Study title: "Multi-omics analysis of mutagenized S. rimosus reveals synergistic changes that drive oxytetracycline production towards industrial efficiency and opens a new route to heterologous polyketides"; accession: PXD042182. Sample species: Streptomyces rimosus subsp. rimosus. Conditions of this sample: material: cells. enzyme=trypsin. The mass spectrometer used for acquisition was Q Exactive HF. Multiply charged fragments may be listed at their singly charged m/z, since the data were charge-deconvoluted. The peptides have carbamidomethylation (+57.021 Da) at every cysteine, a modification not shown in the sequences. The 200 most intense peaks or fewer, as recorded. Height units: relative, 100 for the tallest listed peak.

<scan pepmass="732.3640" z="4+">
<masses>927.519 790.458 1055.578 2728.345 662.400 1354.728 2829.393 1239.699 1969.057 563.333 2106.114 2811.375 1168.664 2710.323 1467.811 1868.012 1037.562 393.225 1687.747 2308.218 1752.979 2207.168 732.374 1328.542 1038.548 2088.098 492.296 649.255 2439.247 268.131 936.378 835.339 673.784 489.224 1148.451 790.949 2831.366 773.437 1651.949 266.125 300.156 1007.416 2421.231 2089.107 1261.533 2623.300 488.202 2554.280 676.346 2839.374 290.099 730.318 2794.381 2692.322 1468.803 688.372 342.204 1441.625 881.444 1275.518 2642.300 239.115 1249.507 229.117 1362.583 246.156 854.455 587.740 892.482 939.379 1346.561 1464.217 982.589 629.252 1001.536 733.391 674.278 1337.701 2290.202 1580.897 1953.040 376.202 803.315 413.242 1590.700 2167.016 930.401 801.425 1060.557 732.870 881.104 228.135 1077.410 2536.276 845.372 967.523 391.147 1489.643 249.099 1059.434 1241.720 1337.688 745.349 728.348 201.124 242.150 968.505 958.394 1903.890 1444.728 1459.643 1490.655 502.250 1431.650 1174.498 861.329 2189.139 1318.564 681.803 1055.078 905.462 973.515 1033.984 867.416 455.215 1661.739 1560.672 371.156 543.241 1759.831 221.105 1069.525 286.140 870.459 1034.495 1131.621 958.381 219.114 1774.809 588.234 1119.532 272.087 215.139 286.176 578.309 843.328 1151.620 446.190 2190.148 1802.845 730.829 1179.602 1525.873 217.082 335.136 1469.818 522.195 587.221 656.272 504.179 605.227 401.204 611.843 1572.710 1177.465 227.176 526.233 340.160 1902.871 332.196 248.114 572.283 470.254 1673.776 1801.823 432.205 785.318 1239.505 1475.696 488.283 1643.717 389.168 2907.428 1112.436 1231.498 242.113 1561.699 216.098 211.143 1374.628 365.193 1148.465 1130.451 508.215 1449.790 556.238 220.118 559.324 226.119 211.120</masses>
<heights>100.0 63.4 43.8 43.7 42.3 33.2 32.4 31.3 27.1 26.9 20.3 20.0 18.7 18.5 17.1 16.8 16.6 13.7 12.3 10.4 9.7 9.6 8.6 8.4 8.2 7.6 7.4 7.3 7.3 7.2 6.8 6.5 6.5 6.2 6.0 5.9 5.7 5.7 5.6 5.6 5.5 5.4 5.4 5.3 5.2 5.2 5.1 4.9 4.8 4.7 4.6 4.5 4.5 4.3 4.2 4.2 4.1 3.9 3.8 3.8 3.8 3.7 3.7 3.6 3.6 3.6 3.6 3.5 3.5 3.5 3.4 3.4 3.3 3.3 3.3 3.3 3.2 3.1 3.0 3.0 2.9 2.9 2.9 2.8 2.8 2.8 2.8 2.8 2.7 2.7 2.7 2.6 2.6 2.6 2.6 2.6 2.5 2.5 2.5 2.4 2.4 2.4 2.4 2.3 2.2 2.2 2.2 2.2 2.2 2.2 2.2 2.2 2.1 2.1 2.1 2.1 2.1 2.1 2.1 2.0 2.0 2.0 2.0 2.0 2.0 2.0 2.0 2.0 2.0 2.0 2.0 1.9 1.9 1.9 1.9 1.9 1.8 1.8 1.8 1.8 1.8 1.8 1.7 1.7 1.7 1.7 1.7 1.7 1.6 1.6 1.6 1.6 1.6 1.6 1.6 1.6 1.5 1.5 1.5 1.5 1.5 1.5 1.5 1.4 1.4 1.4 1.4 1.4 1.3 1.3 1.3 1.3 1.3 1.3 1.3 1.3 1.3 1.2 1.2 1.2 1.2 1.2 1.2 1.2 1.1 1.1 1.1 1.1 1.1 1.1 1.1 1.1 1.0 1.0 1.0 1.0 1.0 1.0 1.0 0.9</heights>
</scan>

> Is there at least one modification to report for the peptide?
Modifications to report: none.

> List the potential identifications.
  PTSSDMTTHTDTALLDALQHQVAVFAR (99%)

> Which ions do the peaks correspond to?
246.156 is y2 | 393.225 is y3 | 492.296 is y4 | 563.333 is y5 | 662.400 is y6 | 790.458 is y7 | 927.519 is y8 | 1055.578 is y9 | 1168.664 is y10 | 1239.699 is y11 | 1354.728 is y12 | 1467.811 is y13 | 1580.897 is y14 | 790.949 is y14++ | 1651.949 is y15 | 1752.979 is y16 | 1868.012 is y17 | 1969.057 is y18 | 2106.114 is y19 | 2207.168 is y20 | 2308.218 is y21 | 2439.247 is y22 | 2554.280 is y23 | 881.104 is y24+++ | 2728.345 is y25 | 2829.393 is y26 | 286.140 is b3 | 488.202 is b5 | 958.394 is b9 | 1059.434 is b10 | 587.740 is b11++ | 1275.518 is b12 | 1346.561 is b13 | 673.784 is b13++ | 1459.643 is b14 | 730.318 is b14++ | 1572.710 is b15 | 1687.747 is b16 | 376.202 is y3-NH3 | 773.437 is y7-NH3 | 1038.548 is y9-NH3 | 611.843 is y11-NH3++ | 1337.701 is y12-NH3 | 1449.790 is y13-H2O | 2088.098 is y19-H2O | 2189.139 is y20-H2O | 2290.202 is y21-H2O | 2421.231 is y22-H2O | 2536.276 is y23-H2O | 2623.300 is y24-H2O | 2710.323 is y25-H2O | 2811.375 is y26-H2O | 268.131 is b3-H2O | 629.252 is b12-H2O++ | 1328.542 is b13-H2O | 1441.625 is b14-H2O | 930.401 is a9 | 1318.564 is a13 | 1431.650 is a14 | 211.120 is internal-TH-CO | 217.082 is internal-TD | 219.114 is internal-FA | 221.105 is internal-TH-H2O | 227.176 is internal-LL | 228.135 is internal-QV | 239.115 is internal-TH | 242.150 is internal-LQ | 266.125 is internal-QH | 272.087 is internal-SSD-H2O | 286.176 is internal-TAL | 290.099 is internal-SSD | 300.156 is internal-LDA | 340.160 is internal-TTH | 342.204 is internal-LLD | 365.193 is internal-HQV | 389.168 is internal-TDTA | 391.147 is internal-TSSD | 401.204 is internal-DTAL | 413.242 is internal-ALLD | 881.444 is y24+++ isotope | 1468.803 is y13 isotope | 1469.818 is y13 2nd isotope | 2089.107 is y19-H2O isotope | 2190.148 is y20-H2O isotope

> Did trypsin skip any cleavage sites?
Missed sites: 0.

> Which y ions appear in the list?
y2, y3, y4, y5, y6, y7, y8, y9, y10, y11, y12, y13, y14, y15, y16, y17, y18, y19, y20, y21, y22, y23, y24, y25 and y26.